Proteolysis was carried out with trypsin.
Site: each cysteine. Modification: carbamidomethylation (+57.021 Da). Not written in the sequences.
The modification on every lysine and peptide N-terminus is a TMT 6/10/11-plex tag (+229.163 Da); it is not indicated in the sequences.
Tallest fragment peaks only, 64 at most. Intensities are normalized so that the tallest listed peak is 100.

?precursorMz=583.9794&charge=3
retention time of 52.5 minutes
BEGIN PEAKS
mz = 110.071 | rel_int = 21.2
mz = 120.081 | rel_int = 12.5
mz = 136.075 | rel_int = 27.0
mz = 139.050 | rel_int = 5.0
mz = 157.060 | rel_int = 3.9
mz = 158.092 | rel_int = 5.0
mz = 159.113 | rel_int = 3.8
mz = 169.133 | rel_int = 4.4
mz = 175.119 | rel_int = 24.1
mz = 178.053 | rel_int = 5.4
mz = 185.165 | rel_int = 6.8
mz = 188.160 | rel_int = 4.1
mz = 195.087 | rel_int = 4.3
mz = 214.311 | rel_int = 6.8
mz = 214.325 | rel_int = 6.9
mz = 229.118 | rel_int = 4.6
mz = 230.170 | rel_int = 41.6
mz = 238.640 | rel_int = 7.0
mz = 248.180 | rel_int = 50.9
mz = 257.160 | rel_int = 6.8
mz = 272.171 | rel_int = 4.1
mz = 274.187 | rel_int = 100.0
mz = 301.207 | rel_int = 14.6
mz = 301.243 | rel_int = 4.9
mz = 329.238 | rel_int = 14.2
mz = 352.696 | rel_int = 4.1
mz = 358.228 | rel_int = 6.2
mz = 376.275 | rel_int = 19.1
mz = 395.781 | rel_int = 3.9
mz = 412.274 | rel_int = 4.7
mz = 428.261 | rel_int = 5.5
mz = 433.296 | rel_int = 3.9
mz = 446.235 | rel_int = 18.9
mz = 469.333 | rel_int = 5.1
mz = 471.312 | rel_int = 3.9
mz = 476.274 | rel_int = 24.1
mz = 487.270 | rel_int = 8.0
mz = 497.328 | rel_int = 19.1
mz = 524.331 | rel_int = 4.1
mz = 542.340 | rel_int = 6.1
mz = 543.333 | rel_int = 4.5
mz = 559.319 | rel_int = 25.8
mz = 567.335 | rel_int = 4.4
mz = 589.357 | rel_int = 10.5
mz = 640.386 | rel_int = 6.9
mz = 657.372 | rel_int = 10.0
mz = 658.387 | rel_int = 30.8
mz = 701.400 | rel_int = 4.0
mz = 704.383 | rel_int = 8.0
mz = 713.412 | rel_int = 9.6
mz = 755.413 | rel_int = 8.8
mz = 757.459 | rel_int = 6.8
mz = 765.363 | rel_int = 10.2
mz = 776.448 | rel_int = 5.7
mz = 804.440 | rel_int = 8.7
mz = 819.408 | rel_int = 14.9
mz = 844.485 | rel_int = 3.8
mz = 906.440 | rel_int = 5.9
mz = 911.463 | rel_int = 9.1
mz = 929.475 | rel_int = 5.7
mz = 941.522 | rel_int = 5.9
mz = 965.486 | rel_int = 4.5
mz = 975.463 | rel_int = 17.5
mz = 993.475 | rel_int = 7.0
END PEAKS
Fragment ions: 175.119 (y1), 274.187 (y2), 446.235 (y4), 559.319 (y5), 658.387 (y6), 757.459 (y7), 844.485 (y8), 329.238 (b1), 476.274 (b2), 589.357 (b3), 704.383 (b4), 819.408 (b5), 906.440 (b6), 993.475 (b7), 158.092 (y1-NH3), 257.160 (y2-NH3), 412.274 (b2-CH4SO), 640.386 (b4-CH4SO), 755.413 (b5-CH4SO), 929.475 (b7-CH4SO), 975.463 (b7-H2O), 301.243 (a1), 229.118 (internal-ID), 230.170 (whole tag)
Top candidate: VM(ox)IDDSSVVIGDVR
Posterior probability: 0.99
Alternative assignments: n/a
Modifications: oxidation on M2 | Elemental formula: C71[13C]4H129N18[15N]O26S | Calculated monoisotopic mass: 1748.9181 Da | Precursor mass error: -1.0 ppm | Explained intensity: 53% | Bond coverage: 12 of 13 | Residues the ladder does not order: G11-D12